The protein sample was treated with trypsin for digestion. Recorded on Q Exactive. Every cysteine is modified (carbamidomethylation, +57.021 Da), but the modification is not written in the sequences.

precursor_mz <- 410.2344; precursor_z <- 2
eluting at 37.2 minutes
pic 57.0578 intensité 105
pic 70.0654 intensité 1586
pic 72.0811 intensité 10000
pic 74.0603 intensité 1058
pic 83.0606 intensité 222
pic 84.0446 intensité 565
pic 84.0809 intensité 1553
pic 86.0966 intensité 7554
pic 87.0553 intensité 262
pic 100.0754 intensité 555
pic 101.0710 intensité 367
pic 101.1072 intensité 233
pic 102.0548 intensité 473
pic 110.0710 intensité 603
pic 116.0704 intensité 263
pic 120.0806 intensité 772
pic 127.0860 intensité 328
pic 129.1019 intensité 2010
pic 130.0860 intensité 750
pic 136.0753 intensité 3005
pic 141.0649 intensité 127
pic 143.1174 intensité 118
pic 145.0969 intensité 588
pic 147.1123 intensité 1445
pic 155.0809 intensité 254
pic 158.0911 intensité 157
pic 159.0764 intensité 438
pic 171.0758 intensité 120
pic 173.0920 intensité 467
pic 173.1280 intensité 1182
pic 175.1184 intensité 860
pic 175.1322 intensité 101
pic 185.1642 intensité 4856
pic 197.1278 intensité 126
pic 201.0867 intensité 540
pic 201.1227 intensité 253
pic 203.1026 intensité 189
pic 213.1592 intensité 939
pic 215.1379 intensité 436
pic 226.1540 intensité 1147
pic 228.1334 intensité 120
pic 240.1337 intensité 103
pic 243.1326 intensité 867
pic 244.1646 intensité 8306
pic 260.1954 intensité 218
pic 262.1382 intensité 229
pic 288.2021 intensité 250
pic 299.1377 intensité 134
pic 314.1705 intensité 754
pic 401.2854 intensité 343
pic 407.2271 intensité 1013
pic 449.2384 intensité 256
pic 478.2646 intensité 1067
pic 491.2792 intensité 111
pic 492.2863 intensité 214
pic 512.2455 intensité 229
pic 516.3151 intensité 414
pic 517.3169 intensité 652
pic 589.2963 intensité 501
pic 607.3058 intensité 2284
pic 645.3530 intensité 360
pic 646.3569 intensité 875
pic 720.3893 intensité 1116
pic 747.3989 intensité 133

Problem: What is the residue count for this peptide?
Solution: Residues: 7.

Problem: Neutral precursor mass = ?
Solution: 818.454 Da, found by subtracting 1.00728 from the m/z and multiplying the difference by 2.

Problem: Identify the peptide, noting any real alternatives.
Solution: VLEAYPK
Match confidence: 99%
Alternative assignments: nothing close

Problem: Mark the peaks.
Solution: {"147.1123": "y(1)", "244.1646": "y(2)", "407.2271": "y(3)", "478.2646": "y(4)", "607.3058": "y(5)", "720.3893": "y(6)", "213.1592": "b(2)", "129.1019": "y(1)-18", "130.0860": "y(1)-17", "226.1540": "y(2)-18", "589.2963": "y(5)-18", "185.1642": "a(2)", "173.0920": "internal EA-28", "201.0867": "internal EA", "215.1379": "internal LE-28", "243.1326": "internal LE", "314.1705": "internal LEA", "70.0654": "imm P", "72.0811": "imm V", "84.0446": "imm E-18", "84.0809": "imm K-17", "86.0966": "imm L/I", "101.1072": "imm K", "102.0548": "imm E", "136.0753": "imm Y"}

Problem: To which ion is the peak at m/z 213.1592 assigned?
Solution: Ion b(2) is the peak at m/z 213.1592: the first 2 residues (VL), charge 1+.

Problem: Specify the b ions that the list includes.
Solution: b2.

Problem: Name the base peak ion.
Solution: m/z 72.0811: imm V, the immonium ion of valine.

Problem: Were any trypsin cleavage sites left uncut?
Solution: None.